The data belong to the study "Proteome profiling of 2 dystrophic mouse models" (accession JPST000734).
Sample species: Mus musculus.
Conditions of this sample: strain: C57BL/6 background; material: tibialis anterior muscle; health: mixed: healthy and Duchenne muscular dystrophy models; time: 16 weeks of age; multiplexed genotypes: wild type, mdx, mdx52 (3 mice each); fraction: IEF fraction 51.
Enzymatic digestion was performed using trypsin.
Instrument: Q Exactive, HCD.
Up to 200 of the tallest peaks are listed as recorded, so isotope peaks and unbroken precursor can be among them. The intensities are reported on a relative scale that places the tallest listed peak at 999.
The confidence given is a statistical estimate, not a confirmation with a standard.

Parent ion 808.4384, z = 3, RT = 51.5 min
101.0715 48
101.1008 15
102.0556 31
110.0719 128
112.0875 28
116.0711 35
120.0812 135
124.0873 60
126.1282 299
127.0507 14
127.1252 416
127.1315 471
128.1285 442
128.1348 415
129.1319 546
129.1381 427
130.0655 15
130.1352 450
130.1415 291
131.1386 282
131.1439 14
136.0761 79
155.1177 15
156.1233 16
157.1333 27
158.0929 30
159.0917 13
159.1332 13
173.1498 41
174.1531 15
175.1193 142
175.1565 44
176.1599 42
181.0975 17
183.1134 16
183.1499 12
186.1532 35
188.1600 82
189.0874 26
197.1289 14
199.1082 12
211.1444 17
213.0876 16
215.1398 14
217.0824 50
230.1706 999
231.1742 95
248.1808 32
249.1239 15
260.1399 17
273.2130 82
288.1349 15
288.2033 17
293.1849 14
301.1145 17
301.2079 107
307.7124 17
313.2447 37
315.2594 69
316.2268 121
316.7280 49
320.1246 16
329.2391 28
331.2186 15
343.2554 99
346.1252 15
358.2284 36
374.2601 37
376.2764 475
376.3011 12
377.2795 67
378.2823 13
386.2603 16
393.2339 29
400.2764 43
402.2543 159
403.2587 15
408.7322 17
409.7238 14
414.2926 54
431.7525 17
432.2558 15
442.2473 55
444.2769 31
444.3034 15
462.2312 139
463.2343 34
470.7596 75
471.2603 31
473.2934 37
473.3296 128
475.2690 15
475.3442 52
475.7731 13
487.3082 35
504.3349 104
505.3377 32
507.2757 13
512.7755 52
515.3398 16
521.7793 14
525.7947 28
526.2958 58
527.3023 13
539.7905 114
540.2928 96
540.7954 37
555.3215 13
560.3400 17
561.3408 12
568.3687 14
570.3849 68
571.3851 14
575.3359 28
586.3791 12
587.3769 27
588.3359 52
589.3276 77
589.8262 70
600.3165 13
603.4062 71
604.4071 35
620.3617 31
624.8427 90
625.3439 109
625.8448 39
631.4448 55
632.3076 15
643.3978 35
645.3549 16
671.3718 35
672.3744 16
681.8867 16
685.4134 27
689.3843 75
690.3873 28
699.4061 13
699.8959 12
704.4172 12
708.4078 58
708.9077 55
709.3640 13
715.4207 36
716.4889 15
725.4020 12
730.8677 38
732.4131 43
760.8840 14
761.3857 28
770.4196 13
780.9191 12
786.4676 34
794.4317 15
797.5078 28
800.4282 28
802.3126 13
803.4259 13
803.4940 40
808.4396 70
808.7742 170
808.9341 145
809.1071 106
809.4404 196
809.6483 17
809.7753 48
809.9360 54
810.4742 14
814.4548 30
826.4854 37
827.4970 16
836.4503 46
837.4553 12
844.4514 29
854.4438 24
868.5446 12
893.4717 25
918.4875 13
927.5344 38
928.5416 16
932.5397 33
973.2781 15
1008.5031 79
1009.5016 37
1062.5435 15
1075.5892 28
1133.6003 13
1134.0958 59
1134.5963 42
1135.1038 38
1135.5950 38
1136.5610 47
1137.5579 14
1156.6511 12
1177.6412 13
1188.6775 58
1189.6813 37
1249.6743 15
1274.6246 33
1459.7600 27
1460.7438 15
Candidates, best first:
1. [+229.1629]-ATWTFGDQVLE[+14.0157]EGDRVK[+229.1629] (0.85)
PTMs: a TMT 6/10/11-plex tag on the N-terminus, methylation on E11 and a TMT 6/10/11-plex tag on K17
Molecular formula: C103[13C]8H173N25[15N]2O33
Cleavages seen: 15 of 16
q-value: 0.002
Protein match: Titin (Ttn, A2ASS6)
Protein's organism: Mus musculus
Observed mass: 2422.293 Da
Residues whose order the peaks leave open: G13-D14
Peak assignments:
- 376.2764: y1
- 475.3442: y2
- 631.4448: y3
- 316.2268: y3^2
- 803.4940: y5
- 932.5397: y6
- 1075.5892: y7
- 1188.6775: y8
- 708.4078: y10^2
- 794.4317: y12^2
- 918.4875: y14^2
- 301.2079: b1
- 402.2543: b2
- 588.3359: b3
- 689.3843: b4
- 836.4503: b5
- 893.4717: b6
- 1008.5031: b7
- 1136.5610: b8
- 307.7124: y3-NH3^2
- 786.4676: y5-NH3
- 699.4061: y10-H2O^2
- 699.8959: y10-NH3^2
- 671.3718: b4-H2O
- 273.2130: a1
- 374.2601: a2
- 560.3400: a3
- 808.4396: precursor^3
- 301.1145: internal GDQ
- 320.1246: internal FGD
- 101.0715: immonium Q
- 102.0556: immonium E
- 112.0875: immonium R-NH3
- 120.0812: immonium F
- 159.0917: immonium W
- 230.1706: tag ion
- 126.1282: reporter ion
- 127.1252: reporter ion
- 127.1315: reporter ion
- 128.1285: reporter ion
- 128.1348: reporter ion
- 129.1319: reporter ion
- 129.1381: reporter ion
- 130.1352: reporter ion
- 130.1415: reporter ion
- 131.1386: reporter ion
- 131.1439: reporter ion
- 231.1742: tag ion isotope
- 316.7280: y3^2 isotope
- 377.2795: y1 isotope
- 378.2823: y1 2nd isotope
- 403.2587: b2 isotope
- 561.3408: a3 isotope
- 672.3744: b4-H2O isotope
- 690.3873: b4 isotope
- 708.9077: y10^2 isotope
- 808.7742: precursor^3 isotope
- 809.1071: precursor^3 2nd isotope
- 809.4404: precursor^3 3rd isotope
- 837.4553: b5 isotope
- 1009.5016: b7 isotope
- 1137.5579: b8 isotope
- 1189.6813: y8 isotope